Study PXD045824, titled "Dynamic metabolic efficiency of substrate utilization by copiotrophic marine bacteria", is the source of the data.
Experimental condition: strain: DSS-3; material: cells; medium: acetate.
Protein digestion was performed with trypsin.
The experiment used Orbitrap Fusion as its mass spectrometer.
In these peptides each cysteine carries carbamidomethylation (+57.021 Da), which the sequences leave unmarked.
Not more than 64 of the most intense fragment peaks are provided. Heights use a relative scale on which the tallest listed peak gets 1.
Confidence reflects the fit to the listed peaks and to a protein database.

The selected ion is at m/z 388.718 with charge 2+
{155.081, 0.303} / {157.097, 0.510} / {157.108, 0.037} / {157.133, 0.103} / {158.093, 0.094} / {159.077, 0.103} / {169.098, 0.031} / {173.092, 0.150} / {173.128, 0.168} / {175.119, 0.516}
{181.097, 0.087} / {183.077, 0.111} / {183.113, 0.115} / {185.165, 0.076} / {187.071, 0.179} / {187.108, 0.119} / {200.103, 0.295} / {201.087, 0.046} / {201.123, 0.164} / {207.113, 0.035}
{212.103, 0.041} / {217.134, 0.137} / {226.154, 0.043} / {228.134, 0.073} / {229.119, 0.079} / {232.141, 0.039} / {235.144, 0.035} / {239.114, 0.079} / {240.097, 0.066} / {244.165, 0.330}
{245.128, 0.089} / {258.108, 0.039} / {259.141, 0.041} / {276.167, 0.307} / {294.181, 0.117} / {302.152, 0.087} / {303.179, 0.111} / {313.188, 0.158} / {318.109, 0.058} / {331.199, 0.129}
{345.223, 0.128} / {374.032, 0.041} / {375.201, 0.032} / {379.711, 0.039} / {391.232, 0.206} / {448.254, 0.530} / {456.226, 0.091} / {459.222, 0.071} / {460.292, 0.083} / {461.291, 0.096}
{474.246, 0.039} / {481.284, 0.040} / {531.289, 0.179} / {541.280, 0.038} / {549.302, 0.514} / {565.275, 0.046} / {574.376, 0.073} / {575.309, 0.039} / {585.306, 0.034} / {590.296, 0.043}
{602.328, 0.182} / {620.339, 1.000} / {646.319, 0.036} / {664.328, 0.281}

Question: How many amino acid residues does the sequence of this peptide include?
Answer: It contains 8 residues.

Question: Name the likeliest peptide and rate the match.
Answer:
  GVATGPFK, probability 0.99

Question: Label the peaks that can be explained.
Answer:
  157.097 b2
  228.134 b3
  294.181 y2
  302.152 internal-GPF
  379.711 precursor-H2O^2
  391.232 y3
  448.254 y4
  531.289 y5-H2O
  549.302 y5
  602.328 y6-H2O
  620.339 y6

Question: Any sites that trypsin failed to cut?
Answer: Zero.

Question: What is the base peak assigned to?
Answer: mz=620.339; ion=y6; description=the last 6 residues (ATGPFK), charge 1+

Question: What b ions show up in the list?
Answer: b2 and b3.